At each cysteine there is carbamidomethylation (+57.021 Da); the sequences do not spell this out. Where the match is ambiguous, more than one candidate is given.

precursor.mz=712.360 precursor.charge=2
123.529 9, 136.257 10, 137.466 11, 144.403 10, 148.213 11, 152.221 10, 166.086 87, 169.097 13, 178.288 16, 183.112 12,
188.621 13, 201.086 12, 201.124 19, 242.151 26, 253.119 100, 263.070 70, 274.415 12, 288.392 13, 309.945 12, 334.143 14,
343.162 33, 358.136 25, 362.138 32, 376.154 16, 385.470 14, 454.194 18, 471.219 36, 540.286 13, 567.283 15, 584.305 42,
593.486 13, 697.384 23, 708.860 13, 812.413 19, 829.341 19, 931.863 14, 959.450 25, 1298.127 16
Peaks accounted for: 166.086 y1 +F, 253.119 y2 +S, 242.151 b2 +IQ, 471.219 b4 +ND, 584.305 b5 +L, 697.384 b6 +I, 812.413 b7 +D, 959.450 b8 +M(ox), 454.194 b4-NH3, 567.283 b5-NH3, 183.112 IS-H2O internal, 201.124 IS internal, 263.070 DM(ox) internal, 343.162 NDL internal, 358.136 QND internal, 362.138 DM(ox)V internal, 376.154 IDM(ox) internal
Top candidate: IQNDLIDM(ox)VISF
Confidence: 0.99
Mods: oxidation on M8 | Chemical formula: C63H102N14O21S | Share of listed intensity explained: 69% | Backbone bonds with an ion: 8 of 11 | Species: Caenorhabditis elegans | Residues whose order the peaks leave open: I1-Q2, N3-D4, V9-I10

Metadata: Material from Caenorhabditis elegans was analysed. Recorded for this sample: strain: syp-4::ha(ie29); gfp::cosa-1(meIs8); genotype: HA-tagged SYP-4, GFP-tagged COSA-1; material: meiotic nuclei from germline; time: young adult (48 hours after L1); medium: peptone-enriched nematode growth medium with E. coli OP50; treatment: bait: anti-HA antibody (SYP-4::HA); extract: anti-HA immunoprecipitation, in-gel digestion. Proteins were subjected to digestion with chymotrypsin.